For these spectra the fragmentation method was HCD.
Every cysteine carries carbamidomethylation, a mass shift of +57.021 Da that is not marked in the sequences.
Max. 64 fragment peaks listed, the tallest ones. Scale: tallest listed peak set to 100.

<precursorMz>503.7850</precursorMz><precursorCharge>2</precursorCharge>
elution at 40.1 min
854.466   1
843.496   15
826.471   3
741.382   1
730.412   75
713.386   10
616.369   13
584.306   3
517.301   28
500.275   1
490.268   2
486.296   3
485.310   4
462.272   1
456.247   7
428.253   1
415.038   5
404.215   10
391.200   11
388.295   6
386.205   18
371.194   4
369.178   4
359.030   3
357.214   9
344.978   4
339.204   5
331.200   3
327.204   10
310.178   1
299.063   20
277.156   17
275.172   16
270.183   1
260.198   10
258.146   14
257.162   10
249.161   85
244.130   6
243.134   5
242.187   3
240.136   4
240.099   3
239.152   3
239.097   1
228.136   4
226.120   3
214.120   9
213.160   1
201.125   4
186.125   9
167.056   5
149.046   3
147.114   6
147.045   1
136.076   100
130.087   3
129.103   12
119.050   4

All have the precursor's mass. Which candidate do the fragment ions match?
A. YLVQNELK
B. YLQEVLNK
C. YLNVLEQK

YLNVLEQK, candidate C.

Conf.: 99%
Peak assignments: y1-H2O (129.103) | y1-NH3 (130.087) | imm Y (136.076) | y1 (147.114) | int NV-CO (186.125) | int VL (213.160) | int NV (214.120) | int LN (228.136) | int LE (243.134) | a2 (249.161) | y2-H2O (257.162) | y2-NH3 (258.146) | y2 (275.172) | b2 (277.156) | int LNV (327.204) | int LEQ (371.194) | y3-H2O (386.205) | b3 (391.200) | y3 (404.215) | int NVLE (456.247) | a4 (462.272) | b4 (490.268) | y4-NH3 (500.275) | y4 (517.301) | y5 (616.369) | y6-NH3 (713.386) | y6 (730.412) | y7-NH3 (826.471) | y7 (843.496)